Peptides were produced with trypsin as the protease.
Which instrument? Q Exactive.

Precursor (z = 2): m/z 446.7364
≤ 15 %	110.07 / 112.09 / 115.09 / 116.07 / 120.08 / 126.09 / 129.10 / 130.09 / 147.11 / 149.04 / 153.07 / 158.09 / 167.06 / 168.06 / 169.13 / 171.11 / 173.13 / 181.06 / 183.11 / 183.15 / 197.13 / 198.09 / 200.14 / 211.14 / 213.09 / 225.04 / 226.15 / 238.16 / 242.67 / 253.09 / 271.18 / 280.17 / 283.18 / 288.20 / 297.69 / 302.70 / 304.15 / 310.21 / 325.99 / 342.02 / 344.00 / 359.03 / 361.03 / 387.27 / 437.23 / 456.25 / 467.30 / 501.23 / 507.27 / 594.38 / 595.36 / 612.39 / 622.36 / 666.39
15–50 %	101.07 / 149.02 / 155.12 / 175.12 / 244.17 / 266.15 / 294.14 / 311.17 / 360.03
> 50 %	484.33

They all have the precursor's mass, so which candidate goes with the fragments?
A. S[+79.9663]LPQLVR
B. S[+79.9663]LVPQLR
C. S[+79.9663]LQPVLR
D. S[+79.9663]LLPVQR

C. Count the b and y ions that match: 3 for A, 3 for B, 6 for C and 2 for D.

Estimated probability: 0.99
Interpreted peaks: y4 = 484.33 | b3-H3PO4 = 311.17 | y1 = 175.12 | imm Q = 101.07 | b2-H3PO4 = 183.11 | y5-NH3 = 595.36 | y5 = 612.39 | y2 = 288.20 | int. PV = 197.13 | int. PV-CO = 169.13 | y2-NH3 = 271.18 | y4-NH3 = 467.30 | y3 = 387.27 | y4++ = 242.67 | y1-NH3 = 158.09 | imm R-NH3 = 112.09 | a2 = 253.09 | int. PVL = 310.21